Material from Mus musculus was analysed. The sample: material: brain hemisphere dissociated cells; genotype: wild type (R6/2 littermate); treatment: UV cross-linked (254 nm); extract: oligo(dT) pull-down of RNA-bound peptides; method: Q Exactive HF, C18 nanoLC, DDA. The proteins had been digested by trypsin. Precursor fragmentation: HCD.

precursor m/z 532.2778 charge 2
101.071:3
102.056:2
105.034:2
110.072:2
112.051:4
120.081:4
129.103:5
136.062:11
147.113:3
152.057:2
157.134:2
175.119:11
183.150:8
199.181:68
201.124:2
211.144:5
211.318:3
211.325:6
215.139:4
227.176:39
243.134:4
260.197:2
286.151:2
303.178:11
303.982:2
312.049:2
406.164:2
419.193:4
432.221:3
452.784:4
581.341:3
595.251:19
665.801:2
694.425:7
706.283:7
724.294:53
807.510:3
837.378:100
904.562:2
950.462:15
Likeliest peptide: LLIEM[+31.9898]EQR
Match probability: 90%
Alternative assignments: none in contention
Theoretical neutral mass: 1062.5379 Da
Precursor mass error: +2.9 ppm
Bonds covered: 7 of 7
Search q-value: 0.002
Precursor neutral mass: 1062.541 Da
Order taken from the database: none
What each peak is:
837.38 → y6
199.18 → a2
724.29 → y5
227.18 → b2
595.25 → y4
950.46 → y7
175.12 → y1
303.18 → y2
706.28 → y5-H2O
419.19 → y6^2
215.14 → int IE-CO
243.13 → int IE
432.22 → y3
101.07 → imm Q
406.16 → int IEM[+31.9898]
102.06 → imm E
286.15 → y2-NH3